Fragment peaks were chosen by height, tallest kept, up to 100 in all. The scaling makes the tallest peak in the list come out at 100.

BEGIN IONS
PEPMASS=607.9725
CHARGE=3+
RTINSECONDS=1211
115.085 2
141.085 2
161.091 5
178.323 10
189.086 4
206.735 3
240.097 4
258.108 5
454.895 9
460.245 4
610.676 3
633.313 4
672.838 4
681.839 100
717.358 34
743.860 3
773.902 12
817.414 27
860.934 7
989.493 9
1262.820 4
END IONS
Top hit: TSSLAPSSAGSSAQGTTRR
Probability correct: 90%
Modified residues: none
Elemental formula: C71H124N26O30
Theoretical neutral mass: 1820.8977 Da
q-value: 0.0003
Protein match: BY PROTMAP: gi|472585976|gb|EMS23518.1| NADPH:quinone reductase Zn-dependent oxidoreductase [Rhodosporidium toruloides NP11] gi|647395625|emb|CDR37196.1| RHTO0S02e11848g1_1 [Rhodosporidium toruloides] (FGENESH: predicted gene_5.171, A0A0K3CDY3)
Residues: 690-708
Organism: Rhodotorula toruloides
Measured neutral mass: 1820.896 Da
Residues the ladder does not order: S7-R19
Peak annotations:
m/z 633.31: y13^2+
m/z 681.84: y14^2+
m/z 717.36: y15^2+
m/z 773.90: y16^2+
m/z 817.41: y17^2+
m/z 860.93: y18^2+
m/z 189.09: b2
m/z 460.25: b5
m/z 672.84: y14-H2O^2+
m/z 258.11: b3-H2O
m/z 161.09: a2

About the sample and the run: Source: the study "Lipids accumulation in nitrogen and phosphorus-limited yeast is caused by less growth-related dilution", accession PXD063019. Species listed for the study: Yarrowia lipolytica and Rhodotorula toruloides. Proteolysis: trypsin. Fragmentation technique: HCD.